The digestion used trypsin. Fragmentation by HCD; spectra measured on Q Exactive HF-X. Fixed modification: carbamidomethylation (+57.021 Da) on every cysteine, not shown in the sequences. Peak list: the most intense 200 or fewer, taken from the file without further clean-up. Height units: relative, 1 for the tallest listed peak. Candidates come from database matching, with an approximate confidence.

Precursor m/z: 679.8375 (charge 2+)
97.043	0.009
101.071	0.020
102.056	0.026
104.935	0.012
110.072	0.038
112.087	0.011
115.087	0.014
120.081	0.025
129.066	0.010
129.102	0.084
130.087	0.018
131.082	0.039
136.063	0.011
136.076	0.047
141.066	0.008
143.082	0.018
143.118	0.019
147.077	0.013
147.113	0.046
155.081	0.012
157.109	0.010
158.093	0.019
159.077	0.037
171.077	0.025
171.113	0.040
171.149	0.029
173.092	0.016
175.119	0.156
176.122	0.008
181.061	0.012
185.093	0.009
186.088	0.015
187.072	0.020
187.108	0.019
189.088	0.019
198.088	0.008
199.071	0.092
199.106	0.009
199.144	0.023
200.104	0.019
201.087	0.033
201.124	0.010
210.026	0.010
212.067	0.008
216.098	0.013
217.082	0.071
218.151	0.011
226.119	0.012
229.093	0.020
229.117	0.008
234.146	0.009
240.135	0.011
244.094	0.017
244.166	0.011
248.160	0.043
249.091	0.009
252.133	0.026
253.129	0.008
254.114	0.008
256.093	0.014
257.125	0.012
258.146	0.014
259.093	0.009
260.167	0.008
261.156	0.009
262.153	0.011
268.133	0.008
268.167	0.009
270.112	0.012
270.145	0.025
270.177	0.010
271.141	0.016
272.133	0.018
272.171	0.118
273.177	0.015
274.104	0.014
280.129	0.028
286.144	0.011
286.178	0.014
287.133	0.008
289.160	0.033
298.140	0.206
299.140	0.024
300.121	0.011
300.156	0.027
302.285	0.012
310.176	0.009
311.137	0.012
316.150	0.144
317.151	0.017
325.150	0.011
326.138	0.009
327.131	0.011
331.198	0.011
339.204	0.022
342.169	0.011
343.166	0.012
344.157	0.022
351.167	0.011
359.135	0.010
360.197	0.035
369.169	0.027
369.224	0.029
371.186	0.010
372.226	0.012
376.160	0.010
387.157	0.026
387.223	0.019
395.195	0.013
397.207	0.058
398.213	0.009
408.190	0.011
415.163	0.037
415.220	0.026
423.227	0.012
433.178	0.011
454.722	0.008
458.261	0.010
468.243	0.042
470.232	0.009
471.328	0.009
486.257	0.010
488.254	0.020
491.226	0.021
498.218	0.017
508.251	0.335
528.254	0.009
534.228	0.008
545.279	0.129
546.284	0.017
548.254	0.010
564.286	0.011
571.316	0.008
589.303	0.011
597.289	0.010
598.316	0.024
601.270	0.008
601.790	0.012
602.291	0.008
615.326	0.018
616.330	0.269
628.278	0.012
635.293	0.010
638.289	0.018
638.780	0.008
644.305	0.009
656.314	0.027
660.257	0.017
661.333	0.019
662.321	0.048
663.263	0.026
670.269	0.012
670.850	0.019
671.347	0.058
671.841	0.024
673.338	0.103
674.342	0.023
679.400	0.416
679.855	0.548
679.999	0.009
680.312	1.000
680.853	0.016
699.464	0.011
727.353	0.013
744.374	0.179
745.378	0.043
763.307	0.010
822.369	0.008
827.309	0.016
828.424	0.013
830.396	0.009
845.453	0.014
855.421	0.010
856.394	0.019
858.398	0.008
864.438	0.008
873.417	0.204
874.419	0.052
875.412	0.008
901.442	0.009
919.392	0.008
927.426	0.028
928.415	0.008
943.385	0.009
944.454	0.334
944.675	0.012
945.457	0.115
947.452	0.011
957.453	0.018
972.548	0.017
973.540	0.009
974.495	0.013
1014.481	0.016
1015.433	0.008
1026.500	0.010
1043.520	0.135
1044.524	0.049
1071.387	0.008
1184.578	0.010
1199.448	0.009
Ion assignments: imm Q = 101.071 | a1+ = 102.056 | imm R-NH3 = 112.087 | internal VA-CO = 143.118 | y1-H2O+ = 157.109 | y1-NH3+ = 158.093 | internal VA = 171.113 | internal VV-CO = 171.149 | internal AE-CO = 173.092 | y1+ = 175.119 | y1+ isotope = 176.122 | internal QG = 186.088 | internal SV = 187.108 | a2+ = 189.088 | b2-H2O+ = 199.071 | internal VV = 199.144 | internal AQ = 200.104 | internal AE = 201.087 | b2+ = 217.082 | internal AQG = 257.125 | internal SVV-H2O = 268.167 | y2-NH3+ = 272.133 | internal SVV = 286.178 | y2+ = 289.160 | b3-H2O+ = 298.140 | b3-H2O+ isotope = 299.140 | internal VAE = 300.156 | b3+ = 316.150 | b3+ isotope = 317.151 | y3+ = 360.197 | a4+ = 387.223 | b4-H2O+ = 397.207 | b4-H2O+ isotope = 398.213 | b4+ = 415.220 | a5+ = 458.261 | b5-H2O+ = 468.243 | b5+ = 486.257 | y4+ = 488.254 | y5-NH3+ = 528.254 | y5+ = 545.279 | y5+ isotope = 546.284 | b6-H2O+ = 597.289 | y6-NH3+ = 656.314 | y6+ = 673.338 | y6+ isotope = 674.342 | y7-NH3+ = 727.353 | y7+ = 744.374 | y7+ isotope = 745.378 | y8-NH3+ = 856.394 | y8+ = 873.417 | y8+ isotope = 874.419 | y9-NH3+ = 927.426 | y9+ = 944.454 | y9+ isotope = 945.457 | y10-NH3+ = 1026.500 | y10+ = 1043.520 | y10+ isotope = 1044.524
ID: ESVVAEAQGQANR, very strong
PTMs: none | Theoretical neutral mass: 1357.6586 Da | Mass error: +1.4 ppm